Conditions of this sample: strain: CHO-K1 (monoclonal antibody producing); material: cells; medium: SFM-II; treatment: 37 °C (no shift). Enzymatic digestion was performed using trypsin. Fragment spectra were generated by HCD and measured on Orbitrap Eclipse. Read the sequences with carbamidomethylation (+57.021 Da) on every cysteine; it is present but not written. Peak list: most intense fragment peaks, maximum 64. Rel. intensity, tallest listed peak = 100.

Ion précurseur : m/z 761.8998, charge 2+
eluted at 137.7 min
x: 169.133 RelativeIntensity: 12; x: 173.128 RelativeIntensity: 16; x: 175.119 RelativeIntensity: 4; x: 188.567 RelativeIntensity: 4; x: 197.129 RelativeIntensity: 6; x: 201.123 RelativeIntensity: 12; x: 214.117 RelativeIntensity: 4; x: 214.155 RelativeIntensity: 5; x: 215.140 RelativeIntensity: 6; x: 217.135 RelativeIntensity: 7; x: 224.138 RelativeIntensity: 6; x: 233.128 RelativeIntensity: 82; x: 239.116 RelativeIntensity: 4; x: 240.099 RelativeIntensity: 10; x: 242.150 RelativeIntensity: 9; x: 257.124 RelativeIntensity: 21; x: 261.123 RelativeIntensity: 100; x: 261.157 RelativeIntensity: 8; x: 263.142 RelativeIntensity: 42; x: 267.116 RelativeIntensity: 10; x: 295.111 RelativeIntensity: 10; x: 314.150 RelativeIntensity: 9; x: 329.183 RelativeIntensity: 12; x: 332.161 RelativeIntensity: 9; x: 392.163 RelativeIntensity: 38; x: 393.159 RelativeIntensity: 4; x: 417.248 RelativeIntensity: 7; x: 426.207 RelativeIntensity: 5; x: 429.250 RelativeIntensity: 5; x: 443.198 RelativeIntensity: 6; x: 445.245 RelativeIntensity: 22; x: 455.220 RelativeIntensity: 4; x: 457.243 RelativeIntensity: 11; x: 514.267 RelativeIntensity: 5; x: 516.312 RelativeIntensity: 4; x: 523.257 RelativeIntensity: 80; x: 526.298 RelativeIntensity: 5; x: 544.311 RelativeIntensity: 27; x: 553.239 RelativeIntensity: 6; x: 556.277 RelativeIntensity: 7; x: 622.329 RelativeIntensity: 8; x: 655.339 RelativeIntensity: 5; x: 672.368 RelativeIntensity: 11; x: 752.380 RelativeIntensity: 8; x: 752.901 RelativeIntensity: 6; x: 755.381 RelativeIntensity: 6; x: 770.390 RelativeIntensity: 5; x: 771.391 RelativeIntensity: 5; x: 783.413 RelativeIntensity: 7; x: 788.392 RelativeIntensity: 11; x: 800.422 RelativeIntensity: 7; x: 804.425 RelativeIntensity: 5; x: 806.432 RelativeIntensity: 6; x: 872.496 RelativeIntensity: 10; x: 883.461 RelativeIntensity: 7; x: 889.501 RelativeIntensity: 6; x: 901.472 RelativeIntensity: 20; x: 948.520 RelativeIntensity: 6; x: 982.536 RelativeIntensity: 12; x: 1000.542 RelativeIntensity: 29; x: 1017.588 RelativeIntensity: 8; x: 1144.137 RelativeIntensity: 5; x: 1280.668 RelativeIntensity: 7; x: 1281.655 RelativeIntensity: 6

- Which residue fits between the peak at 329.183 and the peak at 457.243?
  The step is 128.060; glutamine (Q) has residue mass 128.059 and matches it.

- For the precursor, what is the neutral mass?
  A neutral mass of 1521.785 Da follows from (m/z − 1.00728) × 2.

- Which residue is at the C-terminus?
  Leucine or isoleucine, i.e. L/I.

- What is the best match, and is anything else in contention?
  SLQQPSFLVPYML
Match confidence: almost certain, 99%

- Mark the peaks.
  173.13 -> a2 | 201.12 -> b2 | 263.14 -> y2 | 314.15 -> int. PSF-H2O | 329.18 -> b3 | 332.16 -> int. PSF | 392.16 -> int. PYM | 426.21 -> y3 | 445.25 -> int. PSFL | 457.24 -> b4 | 523.26 -> y4 | 544.31 -> int. PSFLV | 622.33 -> y5 | 752.90 -> p-H2O^2+ | 770.39 -> b7-H2O | 788.39 -> b7 | 883.46 -> b8-H2O | 901.47 -> b8 | 982.54 -> b9-H2O | 1000.54 -> b9

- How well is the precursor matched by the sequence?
  From the calculated m/z, 761.9023, an error of -3.3 ppm follows.